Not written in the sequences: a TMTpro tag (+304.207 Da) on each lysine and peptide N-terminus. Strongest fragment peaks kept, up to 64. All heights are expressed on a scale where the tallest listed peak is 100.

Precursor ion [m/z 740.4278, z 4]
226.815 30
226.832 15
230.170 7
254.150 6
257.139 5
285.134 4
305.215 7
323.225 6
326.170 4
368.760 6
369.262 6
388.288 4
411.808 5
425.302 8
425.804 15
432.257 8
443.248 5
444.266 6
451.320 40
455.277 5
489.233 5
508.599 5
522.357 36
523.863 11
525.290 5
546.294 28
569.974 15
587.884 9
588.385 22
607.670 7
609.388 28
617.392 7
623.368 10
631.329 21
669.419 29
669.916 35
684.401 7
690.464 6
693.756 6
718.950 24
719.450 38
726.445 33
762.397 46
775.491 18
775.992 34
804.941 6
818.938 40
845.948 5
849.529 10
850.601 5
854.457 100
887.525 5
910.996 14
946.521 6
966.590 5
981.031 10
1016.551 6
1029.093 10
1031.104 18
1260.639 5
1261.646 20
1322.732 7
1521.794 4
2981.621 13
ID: KIPVEYVLFPDEGHGFAK
Certainty: 99%
Modifications: only the fixed ones
Mass error: -0.5 ppm
Share of listed intensity explained: 40%
Cleavages seen: 14 of 17
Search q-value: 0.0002
Source protein: Dipeptidyl anminopeptidase (Bd2519, Q6MK90)
Organism: Bdellovibrio bacteriovorus
Observed mass: 2957.682 Da
Residues the ladder does not order: P3-V4, P10-D11, E12-G13
Fragment assignments: tag ion 305.215; internal PVE 326.170; b1 2+ 369.262; b2 2+ 425.804; y5 2+ 432.257; y1 451.320; internal PVEY 489.233; y2 522.357; b4 2+ 523.863; y7 2+ 525.290; b5 2+ 588.385; y9 2+ 631.329; y3 669.419; b6 2+ 669.916; b7 2+ 719.450; y4 726.445; b8 2+ 775.992; b9 2+ 849.529; b2 850.601; y9 1261.646; y11 1521.794

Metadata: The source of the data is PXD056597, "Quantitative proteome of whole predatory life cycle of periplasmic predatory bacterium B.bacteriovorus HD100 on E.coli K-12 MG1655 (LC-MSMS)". The sample analysed here came from Bdellovibrio bacteriovorus HD100. Experimental condition: strain: HD100 and K-12 MG1655; material: cell pellet; genotype: wild type; medium: Ca/HEPES buffer. The proteins had been digested by trypsin. Source instrument: Orbitrap Fusion Lumos.